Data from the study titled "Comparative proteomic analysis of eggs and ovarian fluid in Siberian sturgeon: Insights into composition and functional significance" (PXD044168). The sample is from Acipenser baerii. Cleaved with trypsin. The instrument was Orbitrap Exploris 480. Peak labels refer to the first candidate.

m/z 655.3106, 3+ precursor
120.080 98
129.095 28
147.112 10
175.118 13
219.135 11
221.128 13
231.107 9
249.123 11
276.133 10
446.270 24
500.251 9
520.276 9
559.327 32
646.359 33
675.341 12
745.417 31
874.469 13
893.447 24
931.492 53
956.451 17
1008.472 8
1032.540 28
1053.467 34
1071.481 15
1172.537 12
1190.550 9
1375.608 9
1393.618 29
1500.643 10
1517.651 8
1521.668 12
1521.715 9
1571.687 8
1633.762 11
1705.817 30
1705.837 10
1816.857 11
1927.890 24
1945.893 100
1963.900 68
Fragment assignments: no assignments
Putative peptide: no peptide assigned